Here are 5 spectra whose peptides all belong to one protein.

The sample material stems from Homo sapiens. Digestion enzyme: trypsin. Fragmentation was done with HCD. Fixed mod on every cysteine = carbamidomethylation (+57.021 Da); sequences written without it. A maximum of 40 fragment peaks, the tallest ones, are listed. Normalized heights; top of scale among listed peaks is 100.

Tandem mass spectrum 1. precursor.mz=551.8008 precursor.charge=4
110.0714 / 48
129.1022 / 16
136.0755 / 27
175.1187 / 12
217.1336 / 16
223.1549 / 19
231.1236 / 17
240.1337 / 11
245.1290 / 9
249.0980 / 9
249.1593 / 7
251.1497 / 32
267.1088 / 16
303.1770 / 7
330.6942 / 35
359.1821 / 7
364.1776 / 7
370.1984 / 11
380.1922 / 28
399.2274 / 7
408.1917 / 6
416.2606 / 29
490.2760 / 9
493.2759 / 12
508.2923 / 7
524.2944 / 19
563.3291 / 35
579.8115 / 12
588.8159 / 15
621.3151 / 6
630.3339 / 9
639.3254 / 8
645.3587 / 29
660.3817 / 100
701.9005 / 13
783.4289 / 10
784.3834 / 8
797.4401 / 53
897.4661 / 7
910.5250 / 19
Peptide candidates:
#1 EKHLMYLLEHLHPFLQR (almost certain, 99%)
Peak annotations: immonium H (110.0714), immonium Y (136.0755), y1 (175.1187), internal HL-CO (223.1549), b2-H2O (240.1337), internal LM (245.1290), internal EH-H2O (249.0980), internal HL (251.1497), internal EH (267.1088), y2 (303.1770), y5²⁺ (330.6942), internal LEH (380.1922), y6²⁺ (399.2274), internal LMY (408.1917), y3 (416.2606), b4-H2O (490.2760), internal LLEH (493.2759), b4 (508.2923), y8²⁺ (524.2944), y4 (563.3291), y9-H2O²⁺ (579.8115), y9²⁺ (588.8159), b5-H2O (621.3151), b5 (639.3254), y10²⁺ (645.3587), y5 (660.3817), y11²⁺ (701.9005), y12²⁺ (783.4289), b6-H2O (784.3834), y6 (797.4401), b7-H2O (897.4661), y7 (910.5250)

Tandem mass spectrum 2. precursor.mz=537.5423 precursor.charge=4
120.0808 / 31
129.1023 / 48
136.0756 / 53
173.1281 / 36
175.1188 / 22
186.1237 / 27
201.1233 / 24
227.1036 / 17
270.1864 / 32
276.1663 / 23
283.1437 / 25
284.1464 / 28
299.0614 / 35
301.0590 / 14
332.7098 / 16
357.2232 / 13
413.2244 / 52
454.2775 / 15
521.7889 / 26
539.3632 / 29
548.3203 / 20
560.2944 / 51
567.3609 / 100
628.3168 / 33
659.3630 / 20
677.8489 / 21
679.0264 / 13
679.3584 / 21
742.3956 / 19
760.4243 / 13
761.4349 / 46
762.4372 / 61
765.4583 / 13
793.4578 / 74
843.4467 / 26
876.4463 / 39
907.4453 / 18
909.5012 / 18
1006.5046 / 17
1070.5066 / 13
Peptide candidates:
#1 ISRPLPEVGKYTM[Oxidation]VFHTR (almost certain, 99%)
Peak annotations: immonium F (120.0808), immonium Y (136.0756), a2 (173.1281), y1 (175.1188), internal GK (186.1237), b2 (201.1233), internal PE (227.1036), y2 (276.1663), b6²⁺ (332.7098), b3 (357.2232), y3 (413.2244), b4 (454.2775), a5 (539.3632), y4 (560.2944), b5 (567.3609), y10²⁺ (628.3168), y5 (659.3630), y11²⁺ (677.8489), y6-CH4SO (742.3956), a7 (765.4583), b7 (793.4578), y7-CH4SO (843.4467), y7 (907.4453), y8-CH4SO (1006.5046), y8 (1070.5066)

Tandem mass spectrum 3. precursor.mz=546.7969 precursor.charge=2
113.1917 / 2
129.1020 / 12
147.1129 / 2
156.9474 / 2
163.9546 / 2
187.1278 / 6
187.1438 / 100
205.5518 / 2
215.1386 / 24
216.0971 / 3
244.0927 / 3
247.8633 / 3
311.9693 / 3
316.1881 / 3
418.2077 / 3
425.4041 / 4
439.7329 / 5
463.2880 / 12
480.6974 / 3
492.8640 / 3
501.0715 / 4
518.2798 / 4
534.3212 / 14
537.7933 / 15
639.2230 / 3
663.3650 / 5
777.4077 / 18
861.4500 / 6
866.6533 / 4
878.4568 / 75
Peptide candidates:
#1 TLTNEASTKK (almost certain, 99%)
Peak annotations: y1-H2O (129.1020), y1 (147.1129), a2 (187.1438), b2 (215.1386), internal TN (216.0971), internal NE (244.0927), b3 (316.1881), y8²⁺ (439.7329), y4 (463.2880), y5 (534.3212), parent-H2O²⁺ (537.7933), y6 (663.3650), y7 (777.4077), y8 (878.4568)

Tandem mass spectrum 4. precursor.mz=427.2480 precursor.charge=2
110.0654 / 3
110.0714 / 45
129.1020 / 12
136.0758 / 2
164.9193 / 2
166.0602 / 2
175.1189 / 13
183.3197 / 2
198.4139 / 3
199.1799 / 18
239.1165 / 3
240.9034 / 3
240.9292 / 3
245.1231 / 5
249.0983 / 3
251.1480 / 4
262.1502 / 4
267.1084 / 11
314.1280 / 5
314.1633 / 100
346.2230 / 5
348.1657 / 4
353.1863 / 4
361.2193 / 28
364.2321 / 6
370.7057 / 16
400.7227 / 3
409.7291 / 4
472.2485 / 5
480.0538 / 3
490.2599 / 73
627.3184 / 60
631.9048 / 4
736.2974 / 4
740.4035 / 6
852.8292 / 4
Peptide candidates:
#1 LLHQ[Deamidated]VSR (almost certain, 99%)
Peak annotations: immonium H (110.0714), y1 (175.1189), a2 (199.1799), y2-NH3 (245.1231), internal LH (251.1480), y2 (262.1502), internal HQ[Deamidated] (267.1084), y5²⁺ (314.1633), b3-H2O (346.2230), y3 (361.2193), b3 (364.2321), y6²⁺ (370.7057), y4-H2O (472.2485), y4 (490.2599), y5 (627.3184), y6 (740.4035)

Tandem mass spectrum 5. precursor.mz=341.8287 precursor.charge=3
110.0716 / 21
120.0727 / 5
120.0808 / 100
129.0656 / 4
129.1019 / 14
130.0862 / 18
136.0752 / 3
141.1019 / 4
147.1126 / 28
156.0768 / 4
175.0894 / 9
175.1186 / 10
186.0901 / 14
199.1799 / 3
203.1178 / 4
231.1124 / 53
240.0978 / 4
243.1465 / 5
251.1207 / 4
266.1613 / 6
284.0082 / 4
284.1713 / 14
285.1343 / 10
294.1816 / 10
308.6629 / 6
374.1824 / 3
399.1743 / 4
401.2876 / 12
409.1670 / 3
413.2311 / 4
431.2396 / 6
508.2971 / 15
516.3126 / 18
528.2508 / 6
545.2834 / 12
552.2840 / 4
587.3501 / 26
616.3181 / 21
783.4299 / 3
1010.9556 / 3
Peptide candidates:
#1 EFMANFHK (almost certain, 99%)
Peak annotations: immonium H (110.0716), immonium F (120.0808), y1-H2O (129.1019), y1-NH3 (130.0862), y1 (147.1126), y2-H2O (266.1613), y2 (284.1713), internal FH (285.1343), y5²⁺ (308.6629), y6²⁺ (374.1824), internal NFH (399.1743), y3-H2O (413.2311), y3 (431.2396), y4-NH3 (528.2508), y4 (545.2834), y5 (616.3181)

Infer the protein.
Beta-1,4-galactosyltransferase 4 (B4GALT4, O60513).

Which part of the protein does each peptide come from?
EFMANFHK (46-53), TLTNEASTKK (62-71), EKHLMYLLEHLHPFLQR (134-150), ISRPLPEVGKYTMVFHTR (274-291), LLHQVSR (304-310).

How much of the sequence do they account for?
60 of its 344 residues (17%).